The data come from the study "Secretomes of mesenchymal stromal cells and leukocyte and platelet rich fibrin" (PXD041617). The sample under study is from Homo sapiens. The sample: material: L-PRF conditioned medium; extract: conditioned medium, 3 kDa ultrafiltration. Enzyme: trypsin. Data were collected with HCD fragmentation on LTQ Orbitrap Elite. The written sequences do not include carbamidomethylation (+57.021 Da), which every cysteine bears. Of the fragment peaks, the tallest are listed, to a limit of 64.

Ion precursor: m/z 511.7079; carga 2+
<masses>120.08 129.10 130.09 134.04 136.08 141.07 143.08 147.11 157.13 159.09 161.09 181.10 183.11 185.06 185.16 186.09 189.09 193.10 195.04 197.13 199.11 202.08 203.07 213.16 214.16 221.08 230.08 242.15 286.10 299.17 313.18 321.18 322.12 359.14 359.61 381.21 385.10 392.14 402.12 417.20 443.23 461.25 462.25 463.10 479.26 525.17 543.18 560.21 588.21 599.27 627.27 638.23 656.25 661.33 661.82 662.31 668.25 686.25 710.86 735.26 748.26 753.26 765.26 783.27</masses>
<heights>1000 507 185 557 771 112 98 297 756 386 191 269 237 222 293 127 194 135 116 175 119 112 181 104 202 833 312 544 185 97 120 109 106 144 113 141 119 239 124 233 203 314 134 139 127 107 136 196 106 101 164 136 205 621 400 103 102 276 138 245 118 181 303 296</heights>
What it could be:
1. DNDGWLTSD - firm
PTMs: none
Precursor mass error: +2.3 ppm
Share of listed intensity explained: 20%
Cleavages seen: 6 of 8
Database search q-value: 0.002
Protein's organism: Homo sapiens
Termini: one end was not made by the enzyme
Peak assignments: 134.04 y1 | 159.09 W immonium | 202.08 a2 | 203.07 y2-H2O | 221.08 y2 | 230.08 b2 | 322.12 y3 | 385.10 b4-NH3 | 402.12 b4 | 417.20 y4-H2O | 588.21 b5